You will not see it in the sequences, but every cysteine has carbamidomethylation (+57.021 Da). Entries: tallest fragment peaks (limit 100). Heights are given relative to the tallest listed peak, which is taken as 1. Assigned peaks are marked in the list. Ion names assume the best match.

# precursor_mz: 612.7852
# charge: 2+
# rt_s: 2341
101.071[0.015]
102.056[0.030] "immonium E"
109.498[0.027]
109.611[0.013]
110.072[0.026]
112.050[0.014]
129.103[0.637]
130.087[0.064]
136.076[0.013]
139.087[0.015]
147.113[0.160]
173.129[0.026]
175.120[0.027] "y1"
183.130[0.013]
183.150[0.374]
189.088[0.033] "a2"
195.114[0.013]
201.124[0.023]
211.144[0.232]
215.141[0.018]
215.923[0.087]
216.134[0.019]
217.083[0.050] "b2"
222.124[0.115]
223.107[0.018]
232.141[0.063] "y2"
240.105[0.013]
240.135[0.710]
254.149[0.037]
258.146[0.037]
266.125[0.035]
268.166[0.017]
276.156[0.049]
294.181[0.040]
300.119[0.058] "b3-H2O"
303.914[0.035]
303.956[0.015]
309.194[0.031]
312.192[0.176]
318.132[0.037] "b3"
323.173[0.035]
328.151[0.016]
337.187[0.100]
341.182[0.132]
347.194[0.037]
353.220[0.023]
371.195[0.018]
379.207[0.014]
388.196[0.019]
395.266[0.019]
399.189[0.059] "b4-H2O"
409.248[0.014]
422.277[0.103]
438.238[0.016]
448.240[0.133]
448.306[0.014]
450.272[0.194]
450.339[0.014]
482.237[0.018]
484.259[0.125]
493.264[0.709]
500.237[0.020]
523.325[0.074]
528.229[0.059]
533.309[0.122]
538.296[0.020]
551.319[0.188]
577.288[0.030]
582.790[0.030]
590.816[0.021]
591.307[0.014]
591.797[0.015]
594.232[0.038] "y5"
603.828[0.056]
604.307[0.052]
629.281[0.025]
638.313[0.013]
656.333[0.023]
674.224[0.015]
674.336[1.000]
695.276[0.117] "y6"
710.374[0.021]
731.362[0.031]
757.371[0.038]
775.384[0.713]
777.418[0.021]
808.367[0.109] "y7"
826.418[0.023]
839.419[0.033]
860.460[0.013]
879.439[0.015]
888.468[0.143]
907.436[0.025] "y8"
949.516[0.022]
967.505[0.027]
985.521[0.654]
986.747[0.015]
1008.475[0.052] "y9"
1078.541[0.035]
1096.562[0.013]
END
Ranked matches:
  SETVLTCSN[+0.9840]GR	uncertain

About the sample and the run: organism=Mus musculus. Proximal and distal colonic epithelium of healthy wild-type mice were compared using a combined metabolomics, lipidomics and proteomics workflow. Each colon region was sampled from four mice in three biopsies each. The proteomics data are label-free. Conditions of this sample: genotype: wild type; health: healthy. enzyme=trypsin. Data were collected with HCD fragmentation on Q Exactive HF-X.